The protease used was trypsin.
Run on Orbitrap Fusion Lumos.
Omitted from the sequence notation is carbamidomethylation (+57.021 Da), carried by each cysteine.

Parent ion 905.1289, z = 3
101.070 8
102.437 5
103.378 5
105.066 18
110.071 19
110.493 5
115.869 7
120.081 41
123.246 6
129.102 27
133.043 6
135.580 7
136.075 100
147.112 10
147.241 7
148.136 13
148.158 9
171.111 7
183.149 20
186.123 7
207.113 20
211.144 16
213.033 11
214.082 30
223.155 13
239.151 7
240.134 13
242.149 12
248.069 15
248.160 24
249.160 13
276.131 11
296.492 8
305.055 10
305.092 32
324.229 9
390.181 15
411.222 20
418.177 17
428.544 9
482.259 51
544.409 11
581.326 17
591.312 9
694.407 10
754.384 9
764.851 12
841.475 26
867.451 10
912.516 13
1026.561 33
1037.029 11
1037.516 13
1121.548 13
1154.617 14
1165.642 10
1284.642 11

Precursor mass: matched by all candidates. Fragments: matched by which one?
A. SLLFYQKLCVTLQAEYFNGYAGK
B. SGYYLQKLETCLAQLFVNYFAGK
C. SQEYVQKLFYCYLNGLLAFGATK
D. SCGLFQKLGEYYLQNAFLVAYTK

Answer: D (SCGLFQKLGEYYLQNAFLVAYTK).

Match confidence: 99%
Marked peaks: y1 147.11, y2 248.16, y3 411.22, y4 482.26, y5 581.33, y6 694.41, y7 841.48, y8 912.52, y9 1026.56, y10 1154.62, b2 248.07, b3 305.09, b4 418.18, y1-H2O 129.10, a4 390.18, int. GL 171.11, int. LQ 242.15, int. FQ 276.13, imm Q 101.07, imm F 120.08, imm C(cam) 133.04, imm Y 136.08